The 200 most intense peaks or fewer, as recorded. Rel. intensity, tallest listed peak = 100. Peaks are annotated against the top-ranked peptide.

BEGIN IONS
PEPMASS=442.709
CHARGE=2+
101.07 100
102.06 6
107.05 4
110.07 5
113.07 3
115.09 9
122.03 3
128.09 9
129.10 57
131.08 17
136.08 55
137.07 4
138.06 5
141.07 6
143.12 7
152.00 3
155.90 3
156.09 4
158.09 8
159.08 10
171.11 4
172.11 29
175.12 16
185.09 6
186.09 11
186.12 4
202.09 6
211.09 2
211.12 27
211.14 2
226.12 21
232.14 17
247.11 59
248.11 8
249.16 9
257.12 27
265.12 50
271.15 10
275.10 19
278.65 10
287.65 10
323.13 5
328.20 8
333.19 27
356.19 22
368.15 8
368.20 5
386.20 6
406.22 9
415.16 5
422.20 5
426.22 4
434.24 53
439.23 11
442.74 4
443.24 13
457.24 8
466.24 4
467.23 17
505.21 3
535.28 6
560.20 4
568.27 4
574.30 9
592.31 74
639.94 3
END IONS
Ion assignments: 175.12 = y1 | 232.14 = y2 | 333.19 = y3 | 434.24 = y4 | 535.28 = y5 | 592.31 = y6 | 158.09 = y1-NH3 | 574.30 = y6-H2O | 287.65 = y6-H2O²⁺ | 275.10 = b2-H2O | 102.06 = a1 | 265.12 = a2 | 136.08 = imm(Y)
Candidate: EYGTTTGR (confidence 99%)
Modified residues: none | Molecular formula: C36H57N11O15 | Explained intensity: 36% | Cleavages seen: 6 of 7 | Observed mass: 883.403 Da

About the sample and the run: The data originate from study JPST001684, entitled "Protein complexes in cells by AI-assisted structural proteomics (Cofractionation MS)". The sample was sourced from Bacillus subtilis subsp. subtilis str. 168. Recorded for this sample: strain: 168. The peptides come from proteins digested with trypsin. Recorded on Q Exactive.